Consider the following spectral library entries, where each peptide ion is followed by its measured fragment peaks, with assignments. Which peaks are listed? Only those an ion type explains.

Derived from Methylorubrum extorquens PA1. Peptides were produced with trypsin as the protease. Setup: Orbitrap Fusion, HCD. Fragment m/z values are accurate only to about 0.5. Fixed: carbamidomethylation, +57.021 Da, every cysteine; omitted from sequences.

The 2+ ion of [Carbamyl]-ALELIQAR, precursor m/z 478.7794
mz 115.09 | i 12 | annotation b1
mz 157.12 | i 30 | annotation y1-H2O
mz 175.16 | i 21 | annotation y1
mz 228.10 | i 58 | annotation b2
mz 246.09 | i 16 | annotation y2
mz 356.24 | i 13 | annotation y3-H2O
mz 357.08 | i 50 | annotation b3
mz 358.22 | i 5 | annotation b3 13C
mz 374.20 | i 46 | annotation y3
mz 375.17 | i 6 | annotation y3 13C
mz 487.33 | i 89 | annotation y4
mz 488.32 | i 11 | annotation y4 13C
mz 600.42 | i 100 | annotation y5
mz 601.49 | i 22 | annotation y5 13C
mz 711.39 | i 7 | annotation b6
mz 712.45 | i 7 | annotation y6-NH3
mz 729.56 | i 69 | annotation y6
mz 730.59 | i 16 | annotation y6 13C
mz 842.58 | i 9 | annotation y7
mz 843.64 | i 5 | annotation y7 13C
ID confidence: high, 85%

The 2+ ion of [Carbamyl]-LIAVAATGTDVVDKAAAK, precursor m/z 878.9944
mz 129.15 | i 9 | annotation a1 or y1-H2O
mz 147.12 | i 4 | annotation y1
mz 157.15 | i 14 | annotation b1
mz 218.19 | i 5 | annotation y2
mz 242.13 | i 5 | annotation a2
mz 270.16 | i 49 | annotation b2
mz 313.24 | i 7 | annotation a3
mz 341.18 | i 100 | annotation b3
mz 360.34 | i 5 | annotation y4
mz 440.31 | i 56 | annotation b4
mz 441.19 | i 8 | annotation b4 13C
mz 488.39 | i 13 | annotation y5
mz 511.38 | i 46 | annotation b5
mz 512.43 | i 8 | annotation b5 13C
mz 582.42 | i 14 | annotation b6
mz 659.59 | i 16 | annotation y14(2+)
mz 702.42 | i 6 | annotation y7
mz 722.39 | i 4 | annotation b8-H2O
mz 744.54 | i 14 | annotation y16(2+)
mz 801.22 | i 21 | annotation y17(2+)
mz 870.01 | i 10 | annotation parent-H2O(2+)
mz 1017.68 | i 14 | annotation y10
mz 1056.70 | i 4 | annotation y11-H2O
mz 1074.65 | i 28 | annotation y11
mz 1075.70 | i 15 | annotation y11 13C
mz 1157.72 | i 8 | annotation y12-H2O
mz 1175.75 | i 38 | annotation y12
mz 1176.65 | i 13 | annotation y12 13C
mz 1228.69 | i 7 | annotation y13-H2O
mz 1246.83 | i 30 | annotation y13
mz 1247.82 | i 8 | annotation y13 13C
mz 1299.72 | i 5 | annotation y14-H2O
mz 1317.81 | i 26 | annotation y14
mz 1318.68 | i 17 | annotation y14 13C
mz 1416.88 | i 5 | annotation y15
mz 1418.05 | i 6 | annotation y15 13C
ID confidence: high, 90%